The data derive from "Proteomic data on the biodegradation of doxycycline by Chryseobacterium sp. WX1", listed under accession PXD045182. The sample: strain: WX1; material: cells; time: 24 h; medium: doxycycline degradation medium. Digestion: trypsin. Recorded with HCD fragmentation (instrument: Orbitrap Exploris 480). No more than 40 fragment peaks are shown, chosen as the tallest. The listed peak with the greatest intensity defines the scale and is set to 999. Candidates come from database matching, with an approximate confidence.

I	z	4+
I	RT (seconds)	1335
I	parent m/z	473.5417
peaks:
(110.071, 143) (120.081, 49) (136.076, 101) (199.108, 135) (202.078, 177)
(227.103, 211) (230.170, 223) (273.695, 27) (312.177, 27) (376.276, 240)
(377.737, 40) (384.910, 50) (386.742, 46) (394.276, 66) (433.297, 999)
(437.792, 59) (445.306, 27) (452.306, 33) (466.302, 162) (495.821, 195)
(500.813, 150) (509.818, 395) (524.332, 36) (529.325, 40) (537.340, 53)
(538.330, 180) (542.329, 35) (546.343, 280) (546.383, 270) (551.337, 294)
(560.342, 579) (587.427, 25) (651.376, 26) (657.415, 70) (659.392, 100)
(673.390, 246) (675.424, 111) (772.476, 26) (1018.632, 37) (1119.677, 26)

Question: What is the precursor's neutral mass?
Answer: Evaluating 4 × (m/z − 1.00728) gives 1890.138 Da.

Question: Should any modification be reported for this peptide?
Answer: Yes, namely a TMT 6/10/11-plex tag on the N-terminus, a TMT 6/10/11-plex tag on K1 and a TMT 6/10/11-plex tag on K12.

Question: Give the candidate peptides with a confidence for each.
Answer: (+229.16)-K(+229.16)VTSGSTPEIGK(+229.16)
ID confidence: 99%

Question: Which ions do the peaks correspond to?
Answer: 199.108 -> internal TP; 227.103 -> internal PE; 230.170 -> cleaved tag; 273.695 -> y3++; 376.276 -> y1; 377.737 -> y5-H2O++; 386.742 -> y5++; 394.276 -> b3++; 433.297 -> y2; 437.792 -> b4++; 466.302 -> b5++; 500.813 -> b6-H2O++; 509.818 -> b6++; 546.383 -> y3; 551.337 -> b7-H2O++; 560.342 -> b7++; 587.427 -> b1; 657.415 -> y4-H2O; 673.390 -> b9++; 675.424 -> y4; 772.476 -> y5; 1018.632 -> b6; 1119.677 -> b7

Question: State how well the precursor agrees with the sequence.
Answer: Calculation gives m/z 473.5421, hence an error of -0.9 ppm.

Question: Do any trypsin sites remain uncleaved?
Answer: The missed-cleavage count is 1, with no cut after K1.

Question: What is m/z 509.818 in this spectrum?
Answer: Assignment for m/z 509.818: b6++, i.e. the first 6 residues (KVTSGS), charge 2+.